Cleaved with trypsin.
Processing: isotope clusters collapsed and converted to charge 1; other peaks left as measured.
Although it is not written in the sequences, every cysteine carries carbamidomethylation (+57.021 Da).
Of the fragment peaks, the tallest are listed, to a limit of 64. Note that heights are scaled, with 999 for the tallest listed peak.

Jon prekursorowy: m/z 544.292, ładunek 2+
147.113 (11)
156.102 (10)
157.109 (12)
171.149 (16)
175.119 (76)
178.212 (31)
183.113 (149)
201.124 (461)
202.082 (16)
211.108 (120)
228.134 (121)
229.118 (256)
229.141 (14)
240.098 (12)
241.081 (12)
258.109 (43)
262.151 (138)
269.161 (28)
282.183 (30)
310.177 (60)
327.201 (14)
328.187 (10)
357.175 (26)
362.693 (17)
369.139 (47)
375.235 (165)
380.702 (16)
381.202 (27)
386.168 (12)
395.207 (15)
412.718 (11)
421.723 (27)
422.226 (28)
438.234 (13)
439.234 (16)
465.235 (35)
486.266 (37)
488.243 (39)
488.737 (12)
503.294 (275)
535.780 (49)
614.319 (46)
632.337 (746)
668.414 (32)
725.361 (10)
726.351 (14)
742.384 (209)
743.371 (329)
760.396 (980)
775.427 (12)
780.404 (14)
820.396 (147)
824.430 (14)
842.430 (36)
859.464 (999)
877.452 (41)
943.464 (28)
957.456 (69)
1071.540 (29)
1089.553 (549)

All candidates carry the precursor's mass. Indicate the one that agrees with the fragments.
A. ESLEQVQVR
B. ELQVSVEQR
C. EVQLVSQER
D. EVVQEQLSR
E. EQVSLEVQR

EVVQEQLSR, labeled D. b and y ions that find a matching peak: 1 for A, 1 for B, 4 for C, 10 for D and 3 for E.

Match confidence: 99%
Ion assignments: 157.109 = y1-H2O, 175.119 = y1, 201.124 = a2, 211.108 = b2-H2O, 228.134 = internal VQ, 229.118 = b2, 240.098 = internal QE-H2O, 258.109 = internal QE, 262.151 = y2, 310.177 = b3-H2O, 327.201 = internal VVQ, 328.187 = b3, 357.175 = internal VQE, 375.235 = y3, 380.702 = y6++, 386.168 = internal QEQ, 421.723 = y7-NH3++, 422.226 = y7-NH3++ isotope, 438.234 = b4-H2O, 486.266 = y4-NH3, 503.294 = y4, 535.780 = prec-NH3++, 632.337 = y5, 742.384 = y6-H2O, 743.371 = y6-NH3, 760.396 = y6, 842.430 = y7-NH3, 859.464 = y7